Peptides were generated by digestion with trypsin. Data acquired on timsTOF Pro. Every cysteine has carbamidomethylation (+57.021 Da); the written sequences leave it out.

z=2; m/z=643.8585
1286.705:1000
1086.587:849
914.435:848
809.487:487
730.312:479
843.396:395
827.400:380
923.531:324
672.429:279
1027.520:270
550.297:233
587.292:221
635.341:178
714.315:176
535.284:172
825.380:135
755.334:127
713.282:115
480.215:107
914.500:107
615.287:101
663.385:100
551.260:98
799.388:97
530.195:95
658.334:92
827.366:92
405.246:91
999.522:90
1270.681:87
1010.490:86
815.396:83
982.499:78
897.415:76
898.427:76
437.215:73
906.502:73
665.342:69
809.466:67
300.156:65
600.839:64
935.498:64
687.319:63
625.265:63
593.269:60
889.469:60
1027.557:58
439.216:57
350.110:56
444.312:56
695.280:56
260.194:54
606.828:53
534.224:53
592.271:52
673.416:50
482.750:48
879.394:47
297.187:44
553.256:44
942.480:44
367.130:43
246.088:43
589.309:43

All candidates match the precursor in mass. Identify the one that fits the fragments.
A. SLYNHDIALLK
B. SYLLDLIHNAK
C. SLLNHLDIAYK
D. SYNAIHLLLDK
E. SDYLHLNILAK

Choose A, SLYNHDIALLK. The counts of b and y ions that match are 12 for A, 2 for B, 2 for C, 0 for D and 3 for E.

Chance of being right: 99%
Matched peaks:
260.19  y2
444.31  y4
672.43  y6
809.49  y7
405.25  y7++
923.53  y8
1086.59  y9
615.29  b5
730.31  b6
843.40  b7
914.44  b8
1027.52  b9
906.50  y8-NH3
535.28  y9-NH3++
713.28  b6-NH3
825.38  b7-H2O
897.42  b8-NH3
1010.49  b9-NH3
587.29  a5
999.52  a9
635.34  p-NH3++
1286.71  p
300.16  internal DIA
437.22  internal HDIA
480.22  internal NHDI
530.20  internal YNHD